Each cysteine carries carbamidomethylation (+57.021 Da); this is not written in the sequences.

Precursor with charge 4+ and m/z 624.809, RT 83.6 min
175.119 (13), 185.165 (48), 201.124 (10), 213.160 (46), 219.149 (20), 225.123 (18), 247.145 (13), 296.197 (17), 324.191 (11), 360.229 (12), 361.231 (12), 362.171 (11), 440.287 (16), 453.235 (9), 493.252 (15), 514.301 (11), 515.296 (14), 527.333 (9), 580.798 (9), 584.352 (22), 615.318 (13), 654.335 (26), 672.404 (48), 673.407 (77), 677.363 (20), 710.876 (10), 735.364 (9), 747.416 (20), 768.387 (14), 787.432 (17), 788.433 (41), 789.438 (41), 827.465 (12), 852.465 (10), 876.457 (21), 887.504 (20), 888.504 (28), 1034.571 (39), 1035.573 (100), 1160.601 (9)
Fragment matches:
1160.60,y10
580.80,y10 2+
654.34,y11 2+
710.88,y12 2+
768.39,y13 2+
493.25,b4
584.35,y5-NH3
Candidates, best first: {"HNIQFSSFDIFSDEEVRQGLK": "high"}
Formula: C111H166N30O36; Bond coverage: 5 of 20; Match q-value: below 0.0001; Protein: Glutaredoxin-3 (Glrx3, Q9CQM9); Species: Mus musculus; Observed mass: 2495.207 Da

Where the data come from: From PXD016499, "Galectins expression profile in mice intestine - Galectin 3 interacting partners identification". Species sampled: Mus musculus. The sample: strain: C57BL/6; material: jejunum enterocytes. The digesting enzyme was trypsin. Fragmentation was done with HCD.